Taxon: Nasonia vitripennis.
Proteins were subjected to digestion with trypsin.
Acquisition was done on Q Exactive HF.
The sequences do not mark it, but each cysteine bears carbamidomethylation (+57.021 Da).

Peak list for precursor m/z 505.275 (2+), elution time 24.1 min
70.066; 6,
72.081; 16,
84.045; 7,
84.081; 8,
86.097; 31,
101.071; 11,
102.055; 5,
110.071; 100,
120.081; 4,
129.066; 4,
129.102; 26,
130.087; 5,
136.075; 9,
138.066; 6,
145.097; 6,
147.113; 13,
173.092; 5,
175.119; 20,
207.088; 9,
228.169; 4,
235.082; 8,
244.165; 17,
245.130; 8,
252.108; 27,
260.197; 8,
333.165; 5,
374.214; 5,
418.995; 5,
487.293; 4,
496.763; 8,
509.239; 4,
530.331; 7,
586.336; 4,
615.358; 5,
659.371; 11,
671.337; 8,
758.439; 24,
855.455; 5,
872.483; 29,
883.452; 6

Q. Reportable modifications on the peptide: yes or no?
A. No reportable modification.

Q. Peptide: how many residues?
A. The peptide is 8 residues long.

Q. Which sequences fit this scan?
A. HNVELIER - 0.99

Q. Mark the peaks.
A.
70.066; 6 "?",
72.081; 16 "V immonium",
84.045; 7 "E-H2O immonium",
84.081; 8 "?",
86.097; 31 "L/I immonium",
101.071; 11 "?",
102.055; 5 "E immonium",
110.071; 100 "H immonium",
120.081; 4 "?",
129.066; 4 "?",
129.102; 26 "?",
130.087; 5 "?",
136.075; 9 "?",
138.066; 6 "?",
145.097; 6 "?",
147.113; 13 "?",
173.092; 5 "?",
175.119; 20 "y1",
207.088; 9 "?",
228.169; 4 "?",
235.082; 8 "b2-NH3",
244.165; 17 "?",
245.130; 8 "?",
252.108; 27 "b2",
260.197; 8 "?",
333.165; 5 "b3-H2O",
374.214; 5 "?",
418.995; 5 "?",
487.293; 4 "?",
496.763; 8 "precursor-NH3++",
509.239; 4 "?",
530.331; 7 "y4",
586.336; 4 "?",
615.358; 5 "?",
659.371; 11 "y5",
671.337; 8 "?",
758.439; 24 "y6",
855.455; 5 "y7-NH3",
872.483; 29 "y7",
883.452; 6 "?"